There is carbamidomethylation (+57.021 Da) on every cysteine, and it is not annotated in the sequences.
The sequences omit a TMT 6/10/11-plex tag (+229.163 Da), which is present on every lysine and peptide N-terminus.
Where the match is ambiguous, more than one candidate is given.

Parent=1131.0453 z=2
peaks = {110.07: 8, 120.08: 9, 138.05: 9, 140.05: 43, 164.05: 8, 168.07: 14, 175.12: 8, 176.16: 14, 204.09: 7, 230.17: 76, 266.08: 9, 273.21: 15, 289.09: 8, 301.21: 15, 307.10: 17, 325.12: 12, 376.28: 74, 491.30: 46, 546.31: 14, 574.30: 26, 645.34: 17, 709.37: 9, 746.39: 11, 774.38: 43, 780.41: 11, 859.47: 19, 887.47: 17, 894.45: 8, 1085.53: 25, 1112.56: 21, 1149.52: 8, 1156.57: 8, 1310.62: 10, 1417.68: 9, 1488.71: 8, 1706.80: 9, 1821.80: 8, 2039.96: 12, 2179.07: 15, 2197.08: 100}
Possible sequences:
#1 AGSEAEIM(+15.99)DAFNAW(+31.99)DK - 90%
Modifications: oxidation on M8 and dioxidation on W14 | Molecular formula: C92[13C]8H151N21[15N]2O34S | Calculated monoisotopic mass: 2260.0724 Da | Precursor error: +1.6 ppm | Cleavages seen: 11 of 15 | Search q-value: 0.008 | Protein match: EF-hand domain-containing protein (NEMVEDRAFT_v1g247005, A7SRU9) | Location: 75-90 | Neutral mass: 2260.076 Da
Annotated peaks: 120.08 [Imm-F]; 230.17 [whole tag]; 273.21 [a1]; 301.21 [b1]; 376.28 [y1]; 491.30 [y2]; 546.31 [a4]; 574.30 [b4]; 645.34 [b5]; 709.37 [y3]; 746.39 [a6]; 774.38 [b6]; 780.41 [y4]; 859.47 [a7]; 887.47 [b7]; 894.45 [y5]; 1085.53 [b9-CH4SO]; 1112.56 [y7]; 1149.52 [b9]; 1156.57 [b10-CH4SO]; 1310.62 [y9-CH4SO]; 1417.68 [b12-CH4SO]; 1488.71 [b13-CH4SO]; 1821.80 [b15-CH4SO]

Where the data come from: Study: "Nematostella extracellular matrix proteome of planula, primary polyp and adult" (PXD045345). Species: Nematostella vectensis. Digestion was done with trypsin. For these measurements the instrument was Q Exactive.